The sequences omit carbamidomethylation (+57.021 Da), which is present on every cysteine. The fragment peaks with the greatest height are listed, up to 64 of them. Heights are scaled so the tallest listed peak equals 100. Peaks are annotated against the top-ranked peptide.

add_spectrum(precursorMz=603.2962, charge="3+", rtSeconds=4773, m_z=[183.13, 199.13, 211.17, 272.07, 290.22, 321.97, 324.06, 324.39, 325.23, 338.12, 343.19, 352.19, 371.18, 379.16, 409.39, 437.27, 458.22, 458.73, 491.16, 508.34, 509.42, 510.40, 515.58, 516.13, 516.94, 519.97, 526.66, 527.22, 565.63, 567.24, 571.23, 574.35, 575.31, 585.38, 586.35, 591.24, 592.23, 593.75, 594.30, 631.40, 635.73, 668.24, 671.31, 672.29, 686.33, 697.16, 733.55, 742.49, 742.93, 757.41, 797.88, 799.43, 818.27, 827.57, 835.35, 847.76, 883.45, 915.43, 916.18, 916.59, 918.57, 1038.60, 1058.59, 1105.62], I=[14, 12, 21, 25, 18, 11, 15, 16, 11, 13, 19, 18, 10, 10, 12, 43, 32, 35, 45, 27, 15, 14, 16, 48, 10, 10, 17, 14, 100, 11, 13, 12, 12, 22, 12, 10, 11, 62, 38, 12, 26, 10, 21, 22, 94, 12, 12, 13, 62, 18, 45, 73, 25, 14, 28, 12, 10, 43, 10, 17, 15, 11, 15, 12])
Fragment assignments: 338.12 y(2), 574.35 y(4), 352.19 y(5)^2, 818.27 y(6), 491.16 y(7)^2, 592.23 y(9)^2, 635.73 y(10)^2, 458.22 y(11)^3, 742.93 y(12)^2, 799.43 y(13)^2, 847.76 y(14)^2, 565.63 y(14)^3, 211.17 b(2), 324.39 b(3), 827.57 b(8), 1105.62 b(10), 183.13 a(2), 437.27 y(3) or b(4), 686.33 y(11)^2 or b(12)^2
First choice: LPLLTSSDYDEHVYR
ID confidence: confident, 99%
Modifications: none; Chemical formula: C81H122N20O27; Error: -6.7 ppm; Protein's organism: Prymnesium parvum

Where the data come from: Derived from Prymnesium parvum. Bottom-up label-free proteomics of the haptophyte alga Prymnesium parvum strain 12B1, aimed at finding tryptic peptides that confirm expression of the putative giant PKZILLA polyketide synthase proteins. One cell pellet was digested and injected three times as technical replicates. Sample details: strain: 12B1; material: lyophilized cell pellet; extract: tryptic peptides (urea/SDS lysate). The peptides come from proteins digested with trypsin. Spectra were recorded on Orbitrap Fusion using CID fragmentation. Expect fragment mass errors of up to 0.5 m/z.